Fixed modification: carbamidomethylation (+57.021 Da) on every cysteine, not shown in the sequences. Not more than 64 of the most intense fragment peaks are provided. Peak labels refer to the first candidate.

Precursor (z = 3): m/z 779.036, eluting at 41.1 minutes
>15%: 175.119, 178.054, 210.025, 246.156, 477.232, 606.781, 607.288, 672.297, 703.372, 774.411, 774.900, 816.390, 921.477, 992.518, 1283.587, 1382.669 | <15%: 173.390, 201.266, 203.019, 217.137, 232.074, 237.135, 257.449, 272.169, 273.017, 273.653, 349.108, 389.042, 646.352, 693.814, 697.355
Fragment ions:
| m/z | ion |
|---|---|
| 175.119 | y1 |
| 232.074 | int. CA |
| 237.135 | b4 2+ |
| 246.156 | y2 |
| 477.232 | b8 2+ |
| 606.781 | b10 2+ |
| 607.288 | b10 2+ 13C |
| 646.352 | y6 |
| 672.297 | b11 2+ |
| 703.372 | y7 |
| 774.411 | y8 |
| 816.390 | b7 |
| 921.477 | y9 |
| 992.518 | y10 |
| 1283.587 | y12 |
| 1382.669 | y13 |
Assignment: KICALDDHVCMAFAGLTADAR, probability 0.99
Chemical formula: C98H159N29O31S3
Calculated monoisotopic mass: 2334.0919 Da
Backbone bonds with an ion: 12 of 20
From protein: Proteasome subunit alpha type (PSA7, B5DGU5)
Organism: Salmo salar
Precursor neutral mass: 2334.086 Da
Stretches of unproven order: K1-A4, L5-D7, L16-D19

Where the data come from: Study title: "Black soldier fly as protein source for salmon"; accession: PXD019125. The sample was taken from Salmo salar. The sample: material: skin mucus; time: 7 weeks of feeding. Proteins were digested with trypsin. The spectra come from Q Exactive, and fragmentation was by HCD.